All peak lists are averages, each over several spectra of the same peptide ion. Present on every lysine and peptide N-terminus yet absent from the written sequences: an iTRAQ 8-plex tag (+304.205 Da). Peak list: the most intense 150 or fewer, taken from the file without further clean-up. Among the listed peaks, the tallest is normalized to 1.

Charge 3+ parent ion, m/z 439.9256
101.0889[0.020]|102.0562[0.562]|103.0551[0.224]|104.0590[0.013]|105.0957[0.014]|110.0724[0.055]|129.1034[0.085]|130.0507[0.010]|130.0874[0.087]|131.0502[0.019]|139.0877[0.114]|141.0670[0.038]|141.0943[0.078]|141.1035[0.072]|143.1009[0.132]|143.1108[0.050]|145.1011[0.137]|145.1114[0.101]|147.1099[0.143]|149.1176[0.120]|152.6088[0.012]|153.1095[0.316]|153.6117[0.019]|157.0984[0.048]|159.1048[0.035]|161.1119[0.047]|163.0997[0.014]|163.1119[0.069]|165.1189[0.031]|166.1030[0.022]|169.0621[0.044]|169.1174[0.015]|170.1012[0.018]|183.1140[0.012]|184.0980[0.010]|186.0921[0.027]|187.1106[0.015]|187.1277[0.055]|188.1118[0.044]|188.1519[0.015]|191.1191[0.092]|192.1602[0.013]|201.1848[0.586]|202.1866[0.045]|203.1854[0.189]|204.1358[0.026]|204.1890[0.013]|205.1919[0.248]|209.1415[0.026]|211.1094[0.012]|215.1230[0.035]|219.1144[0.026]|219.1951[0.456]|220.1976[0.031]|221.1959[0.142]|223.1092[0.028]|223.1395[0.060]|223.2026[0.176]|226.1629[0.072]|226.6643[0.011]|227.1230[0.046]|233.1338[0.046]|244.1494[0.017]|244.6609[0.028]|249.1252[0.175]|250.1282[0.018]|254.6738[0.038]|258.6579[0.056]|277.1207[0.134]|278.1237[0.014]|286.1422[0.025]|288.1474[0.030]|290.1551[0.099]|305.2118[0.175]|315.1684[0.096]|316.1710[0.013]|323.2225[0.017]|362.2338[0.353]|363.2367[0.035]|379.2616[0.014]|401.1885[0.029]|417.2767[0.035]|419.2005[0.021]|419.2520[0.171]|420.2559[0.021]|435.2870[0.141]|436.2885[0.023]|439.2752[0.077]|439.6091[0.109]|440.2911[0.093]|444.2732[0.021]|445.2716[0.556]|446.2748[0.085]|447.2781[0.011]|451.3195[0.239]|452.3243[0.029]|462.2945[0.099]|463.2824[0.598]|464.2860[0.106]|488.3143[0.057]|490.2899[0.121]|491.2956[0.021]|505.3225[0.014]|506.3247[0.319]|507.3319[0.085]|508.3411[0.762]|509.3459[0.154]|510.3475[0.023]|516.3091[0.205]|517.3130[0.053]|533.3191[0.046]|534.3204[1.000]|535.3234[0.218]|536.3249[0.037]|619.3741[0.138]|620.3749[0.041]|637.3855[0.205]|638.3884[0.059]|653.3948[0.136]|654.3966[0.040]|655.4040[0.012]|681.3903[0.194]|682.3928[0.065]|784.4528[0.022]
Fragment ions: {"451.3195": "y_1 +K", "226.1629": "y_1^2+", "508.3411": "y_2 +G", "254.6738": "y_2^2+", "637.3855": "y_3 +E", "784.4528": "y_4 +F", "362.2338": "b_1 +G", "463.2824": "b_2 +T", "534.3204": "b_3 +A", "681.3903": "b_4 +F", "619.3741": "y_3-18", "445.2716": "b_2-18", "516.3091": "b_3-18", "435.2870": "a_2", "506.3247": "a_3", "653.3948": "a_4", "191.1191": "int AF-28", "219.1144": "int AF", "249.1252": "int FE-28", "277.1207": "int FE", "102.0562": "imm E", "305.2118": "cleaved tag", "226.6643": "y_1^2+ M+1", "250.1282": "int FE-28 M+1", "278.1237": "int FE M+1", "363.2367": "b_1 M+1", "436.2885": "a_2 M+1", "446.2748": "b_2-18 M+1", "447.2781": "b_2-18 M+2", "452.3243": "y_1 M+1", "464.2860": "b_2 M+1", "507.3319": "a_3 M+1", "509.3459": "y_2 M+1", "510.3475": "y_2 M+2", "517.3130": "b_3-18 M+1", "535.3234": "b_3 M+1", "536.3249": "b_3 M+2", "620.3749": "y_3-18 M+1", "638.3884": "y_3 M+1", "654.3966": "a_4 M+1", "655.4040": "a_4 M+2", "682.3928": "b_4 M+1"}
Leading candidate: GTAFEGK
Estimated confidence: 99%
Other contenders: none
PTMs: only the fixed ones
Calculated monoisotopic mass: 1316.7550 Da
Share of listed intensity explained: 55%
Protein match: Superoxide dismutase [Fe] (sodB, P0AGD3)

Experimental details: The sample was obtained from Escherichia coli. Fragmentation = HCD.